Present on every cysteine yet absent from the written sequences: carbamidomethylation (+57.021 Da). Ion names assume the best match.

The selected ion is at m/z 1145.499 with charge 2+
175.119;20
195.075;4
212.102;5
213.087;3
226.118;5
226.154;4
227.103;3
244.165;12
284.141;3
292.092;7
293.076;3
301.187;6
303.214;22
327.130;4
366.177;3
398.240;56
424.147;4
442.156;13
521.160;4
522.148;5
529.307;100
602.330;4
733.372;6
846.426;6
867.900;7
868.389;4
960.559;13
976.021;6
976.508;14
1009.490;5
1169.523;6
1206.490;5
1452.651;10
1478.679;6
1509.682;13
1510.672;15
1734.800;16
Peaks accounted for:
175.119  y1+ +R
303.214  y2+ +K
529.307  y4+ +PE
846.426  y7+ +TTD
1009.490  y8+ +Y
1169.523  y9+ +C
1452.651  y11+ +PW
1509.682  y12+ +G
1734.800  y14+ +PQ
867.900  y14++
212.102  b2+ +NP
327.130  b3+ +D
195.075  b2-NH3+
424.147  b4-NH3+
213.087  internal-PD
226.118  internal-PQ
227.103  internal-PE
284.141  internal-PW
442.156  internal-PDND
1510.672  y12+ iso1
Sequence: NPDNDPQGPWCYTTDPEKR (98%)
Modifications: only the fixed ones
Chemical formula: C97H140N28O35S
Theoretical neutral mass: 2288.9757 Da
Matched intensity: 62%
Bonds covered: 11 of 18
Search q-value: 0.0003
Protein match: Plasminogen (PLG, P00747)
Stretches of unproven order: N1-P2, N4-D5, P6-Q7, P9-W10, T13-D15, P16-E17

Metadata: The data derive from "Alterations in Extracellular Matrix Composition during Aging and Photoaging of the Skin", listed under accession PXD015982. The analysed material came from Homo sapiens. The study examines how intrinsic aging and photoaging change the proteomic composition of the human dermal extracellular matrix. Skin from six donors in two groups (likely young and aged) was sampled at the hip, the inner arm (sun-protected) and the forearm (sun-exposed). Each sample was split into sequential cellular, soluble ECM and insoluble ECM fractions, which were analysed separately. Recorded for this sample: material: skin, inner arm (sun-protected); extract: cellular fraction (NaCl/CHAPS). The protein sample was treated with trypsin for digestion. The spectra were recorded on LTQ Orbitrap Velos.